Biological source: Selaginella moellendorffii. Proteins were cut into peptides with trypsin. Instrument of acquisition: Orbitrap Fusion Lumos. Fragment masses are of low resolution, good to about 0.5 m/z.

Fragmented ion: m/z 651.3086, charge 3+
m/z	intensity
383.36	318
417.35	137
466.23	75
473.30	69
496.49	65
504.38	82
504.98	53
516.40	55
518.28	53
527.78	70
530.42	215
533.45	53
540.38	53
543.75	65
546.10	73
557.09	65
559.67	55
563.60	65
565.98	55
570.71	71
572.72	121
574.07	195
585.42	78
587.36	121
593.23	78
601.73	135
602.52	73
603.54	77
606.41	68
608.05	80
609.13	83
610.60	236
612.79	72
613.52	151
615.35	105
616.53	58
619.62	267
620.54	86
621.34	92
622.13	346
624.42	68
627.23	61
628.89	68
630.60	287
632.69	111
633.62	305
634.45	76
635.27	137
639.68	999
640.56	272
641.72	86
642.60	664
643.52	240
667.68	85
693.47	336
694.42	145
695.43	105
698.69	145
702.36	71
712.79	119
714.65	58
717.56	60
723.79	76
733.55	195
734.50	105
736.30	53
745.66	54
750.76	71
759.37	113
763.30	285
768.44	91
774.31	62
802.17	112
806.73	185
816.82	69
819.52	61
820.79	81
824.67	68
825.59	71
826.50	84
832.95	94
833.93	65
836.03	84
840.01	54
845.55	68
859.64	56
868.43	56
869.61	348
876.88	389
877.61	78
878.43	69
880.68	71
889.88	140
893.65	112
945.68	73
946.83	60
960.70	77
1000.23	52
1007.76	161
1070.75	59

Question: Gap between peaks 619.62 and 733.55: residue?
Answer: The match is asparagine (N): gap 113.93, residue mass 114.04.

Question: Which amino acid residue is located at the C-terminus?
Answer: Arginine, written R.

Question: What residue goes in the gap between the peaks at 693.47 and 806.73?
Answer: Taking the difference yields 113.26, in agreement with leucine or isoleucine (L/I), residue mass 113.08.

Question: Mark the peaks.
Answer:
y3: 417.35
y5: 693.47
y6: 806.73
y7: 893.65
y8: 1007.76
y8^2: 504.38
y10^2: 610.60
y11^2: 667.68
b5: 619.62
b6: 733.55
b8: 945.68
b9^2: 530.42
b10^2: 574.07
b11^2: 630.60
b13^2: 768.44
b14^2: 832.95
b15^2: 889.88
b5+i: 620.54
y5+i: 694.42
b6+i: 734.50

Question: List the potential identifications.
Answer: KTM(ox)EINPDNSIM(ox)EELR [firm, 99%]

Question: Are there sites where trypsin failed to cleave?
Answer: Count: 1. Location: after K1.

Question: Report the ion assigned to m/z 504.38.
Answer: m/z 504.38 is due to y8^2, that is, the last 8 residues (NSIMEELR), charge 2+.

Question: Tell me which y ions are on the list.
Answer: y3, y5, y6, y7, y8, y10 and y11.

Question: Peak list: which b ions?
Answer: b5, b6, b8, b9, b10, b11, b13, b14 and b15.